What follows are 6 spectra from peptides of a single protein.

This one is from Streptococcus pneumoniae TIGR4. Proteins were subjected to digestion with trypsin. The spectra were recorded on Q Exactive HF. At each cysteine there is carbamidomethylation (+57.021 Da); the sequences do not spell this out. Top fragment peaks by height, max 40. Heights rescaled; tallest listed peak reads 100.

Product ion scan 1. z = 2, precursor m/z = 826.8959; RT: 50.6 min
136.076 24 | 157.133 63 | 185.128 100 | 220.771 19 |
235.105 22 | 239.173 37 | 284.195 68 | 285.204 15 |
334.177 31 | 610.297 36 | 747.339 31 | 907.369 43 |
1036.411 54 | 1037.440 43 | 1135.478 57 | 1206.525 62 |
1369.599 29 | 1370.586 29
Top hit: ALVYAVECHSGQYR
Estimated confidence: near certain, 99%
Alternatives: none found
Fragment assignments: [(610.30, "y5"), (747.34, "y6"), (907.37, "y7"), (1036.41, "y8"), (1135.48, "y9"), (1206.53, "y10"), (1369.60, "y11"), (185.13, "b2"), (284.20, "b3"), (157.13, "a2"), (235.11, "int(YA)"), (334.18, "int(VYA)"), (136.08, "immonium Y")]

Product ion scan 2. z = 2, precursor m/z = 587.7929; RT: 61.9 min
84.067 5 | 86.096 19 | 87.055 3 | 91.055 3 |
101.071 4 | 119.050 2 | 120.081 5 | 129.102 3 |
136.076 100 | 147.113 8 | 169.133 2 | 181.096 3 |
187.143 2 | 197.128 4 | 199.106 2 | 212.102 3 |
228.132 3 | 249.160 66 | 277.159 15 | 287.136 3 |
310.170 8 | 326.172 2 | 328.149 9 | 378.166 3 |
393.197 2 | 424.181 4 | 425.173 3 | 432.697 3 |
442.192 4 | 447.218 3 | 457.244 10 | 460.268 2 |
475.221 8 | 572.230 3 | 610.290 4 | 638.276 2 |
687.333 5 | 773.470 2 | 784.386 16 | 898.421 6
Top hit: YLNPTEFYK
Estimated confidence: near certain, 99%
Alternatives: none found
Fragment assignments: [(147.11, "y1"), (457.24, "y3"), (687.33, "y5"), (784.39, "y6"), (898.42, "y7"), (129.10, "y1-H2O"), (249.16, "a2"), (181.10, "int(PT-H2O)"), (199.11, "int(PT)"), (212.10, "int(NP)"), (228.13, "int(LN)"), (328.15, "int(PTE)"), (378.17, "int(TEF)"), (442.19, "int(NPTE)"), (475.22, "int(PTEF)"), (86.10, "immonium L/I"), (87.06, "immonium N"), (120.08, "immonium F"), (136.08, "immonium Y")]

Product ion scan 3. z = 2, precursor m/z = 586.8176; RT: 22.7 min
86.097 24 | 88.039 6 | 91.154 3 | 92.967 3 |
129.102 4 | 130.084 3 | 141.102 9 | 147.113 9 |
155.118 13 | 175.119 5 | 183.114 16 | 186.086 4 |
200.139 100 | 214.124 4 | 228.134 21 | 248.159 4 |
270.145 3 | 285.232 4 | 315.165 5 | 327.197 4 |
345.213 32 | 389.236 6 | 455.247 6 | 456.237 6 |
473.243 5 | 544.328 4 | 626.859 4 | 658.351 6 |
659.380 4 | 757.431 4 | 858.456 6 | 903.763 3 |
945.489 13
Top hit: NISTVNAQPTK
Estimated confidence: near certain, 99%
Alternatives: none found
Fragment assignments: [(147.11, "y1"), (248.16, "y2"), (345.21, "y3"), (658.35, "y6"), (757.43, "y7"), (858.46, "y8"), (945.49, "y9"), (228.13, "b2"), (315.17, "b3"), (129.10, "y1-H2O"), (130.08, "y1-NH3"), (327.20, "y3-H2O"), (456.24, "y4-NH3"), (200.14, "a2"), (186.09, "int(NA)"), (86.10, "immonium L/I")]

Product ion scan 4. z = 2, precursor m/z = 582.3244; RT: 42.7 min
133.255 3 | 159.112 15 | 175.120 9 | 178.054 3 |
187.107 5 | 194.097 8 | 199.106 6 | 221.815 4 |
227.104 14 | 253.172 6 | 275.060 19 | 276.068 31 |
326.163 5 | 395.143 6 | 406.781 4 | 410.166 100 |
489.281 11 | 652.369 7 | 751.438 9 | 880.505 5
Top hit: SVPEVYSVKR
Estimated confidence: near certain, 99%
Alternatives: none found
Fragment assignments: [(175.12, "y1"), (652.37, "y5"), (751.44, "y6"), (880.51, "y7"), (489.28, "y8^2+"), (187.11, "b2"), (159.11, "a2")]

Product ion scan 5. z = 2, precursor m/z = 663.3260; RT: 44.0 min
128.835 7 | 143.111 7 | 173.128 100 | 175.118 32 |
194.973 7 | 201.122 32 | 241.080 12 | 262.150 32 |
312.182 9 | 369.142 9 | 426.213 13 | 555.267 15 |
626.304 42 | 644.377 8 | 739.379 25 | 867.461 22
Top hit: SIEEQLAENHR
Estimated confidence: near certain, 99%
Alternatives: none found
Fragment assignments: [(175.12, "y1"), (312.18, "y2"), (426.21, "y3"), (555.27, "y4"), (626.30, "y5"), (739.38, "y6"), (201.12, "b2"), (173.13, "a2")]

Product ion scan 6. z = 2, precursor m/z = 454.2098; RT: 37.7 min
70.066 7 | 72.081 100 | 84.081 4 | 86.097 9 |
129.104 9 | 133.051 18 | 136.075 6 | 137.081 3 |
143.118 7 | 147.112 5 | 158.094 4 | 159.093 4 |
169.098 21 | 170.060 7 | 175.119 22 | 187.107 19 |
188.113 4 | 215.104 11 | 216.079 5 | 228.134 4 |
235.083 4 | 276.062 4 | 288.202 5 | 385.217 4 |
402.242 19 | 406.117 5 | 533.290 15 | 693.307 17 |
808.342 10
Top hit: VDCMNLR
Estimated confidence: near certain, 99%
Alternatives: none found
Fragment assignments: [(175.12, "y1"), (288.20, "y2"), (402.24, "y3"), (533.29, "y4"), (693.31, "y5"), (808.34, "y6"), (215.10, "b2"), (158.09, "y1-NH3"), (385.22, "y3-NH3"), (187.11, "a2"), (228.13, "int(NL)"), (276.06, "int(DC)"), (72.08, "immonium V"), (86.10, "immonium L/I")]

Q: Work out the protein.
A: GTP diphosphokinase (relA, A0A0H2UR16).

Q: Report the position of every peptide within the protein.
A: ALVYAVECHSGQYR (31-44), SIEEQLAENHR (115-125), YLNPTEFYK (194-202), VDCMNLR (631-637), NISTVNAQPTK (690-700), SVPEVYSVKR (728-737).

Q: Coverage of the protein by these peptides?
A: 8% (62 of 740 residues).